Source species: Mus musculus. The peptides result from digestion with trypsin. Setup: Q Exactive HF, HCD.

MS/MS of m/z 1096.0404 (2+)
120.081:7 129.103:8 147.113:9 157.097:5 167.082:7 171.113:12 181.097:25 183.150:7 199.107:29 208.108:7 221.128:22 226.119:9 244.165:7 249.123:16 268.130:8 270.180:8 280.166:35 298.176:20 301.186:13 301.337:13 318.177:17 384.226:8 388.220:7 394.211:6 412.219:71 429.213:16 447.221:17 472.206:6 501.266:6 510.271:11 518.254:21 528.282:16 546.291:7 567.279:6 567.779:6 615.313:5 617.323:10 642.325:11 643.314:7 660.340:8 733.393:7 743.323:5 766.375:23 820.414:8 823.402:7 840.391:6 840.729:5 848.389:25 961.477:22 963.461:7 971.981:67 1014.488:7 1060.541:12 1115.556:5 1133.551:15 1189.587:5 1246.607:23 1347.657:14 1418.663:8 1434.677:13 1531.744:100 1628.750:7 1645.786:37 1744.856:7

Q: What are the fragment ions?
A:
147.113: y1 +K
318.177: y3 +GN
518.254: y5 +AE
617.323: y6 +V
848.389: y8 +CQ
961.477: y9 +I
1060.541: y10 +V
1189.587: y11 +E
1246.607: y12 +G
1347.657: y13 +T
1434.677: y14 +S
1531.744: y15 +P
766.375: y15²⁺
1645.786: y16 +N
823.402: y16²⁺
971.981: y19²⁺ +PTV
249.123: b2 +TF
447.221: b4 +PT
546.291: b5 +V
660.340: b6 +N
1744.856: b17
129.103: y1-H2O
1628.750: y16-NH3
963.461: y19-NH3²⁺
429.213: b4-H2O
528.282: b5-H2O
642.325: b6-H2O
643.314: b6-NH3
221.128: a2
171.113: internal VA
181.097: internal PT-H2O
199.107: internal PT
280.166: internal PTV-H2O
298.176: internal PTV
412.219: internal PTVN
472.206: internal PSTGE
120.081: Imm-F

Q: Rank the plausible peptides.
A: TFPTVNPSTGEVICQVAEGNK
Est. probability: 99%